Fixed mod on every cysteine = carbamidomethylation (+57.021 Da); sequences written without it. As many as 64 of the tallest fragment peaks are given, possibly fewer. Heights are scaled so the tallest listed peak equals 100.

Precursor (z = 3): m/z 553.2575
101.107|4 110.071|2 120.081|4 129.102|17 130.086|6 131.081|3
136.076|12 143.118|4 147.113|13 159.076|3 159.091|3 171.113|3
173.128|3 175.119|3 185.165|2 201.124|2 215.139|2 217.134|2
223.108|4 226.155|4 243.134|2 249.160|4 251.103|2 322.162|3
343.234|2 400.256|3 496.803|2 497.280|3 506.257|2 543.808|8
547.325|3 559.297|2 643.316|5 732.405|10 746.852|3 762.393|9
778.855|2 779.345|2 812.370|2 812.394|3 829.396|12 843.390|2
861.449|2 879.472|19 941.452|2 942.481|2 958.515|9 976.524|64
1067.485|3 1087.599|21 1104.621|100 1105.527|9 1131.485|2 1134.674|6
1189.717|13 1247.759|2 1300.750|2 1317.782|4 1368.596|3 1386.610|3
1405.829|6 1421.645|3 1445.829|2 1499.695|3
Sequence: TGLEADDLEEM[+15.9949]YKK (confidence 0.90)
Formula: C70H112N16O28S
Monoisotopic mass: 1656.7553 Da
Precursor neutral mass: 1656.751 Da
Order not shown by the fragments: E4-L8, E9-K13
Annotated peaks: 147.113: y1; 843.390: y6; 1386.610: y11; 1499.695: y12; 778.855: y13^2+; 159.076: b2; 129.102: y1-H2O; 130.086: y1-NH3; 1368.596: y11-H2O; 131.081: a2; 101.107: imm. K; 136.076: imm. Y

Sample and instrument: Sample species: Nicotiana benthamiana. Sample conditions: material: leaf nuclear fractions and isolated Cajal bodies; extract: fluorescence-activated sorted nuclei and particles, crosslink reversed; method: label-free, Orbitrap Exploris 480, top20 HCD; pooled peak list. Digestion protease: trypsin. Charge deconvolution was applied to those fragments whose charge was readable.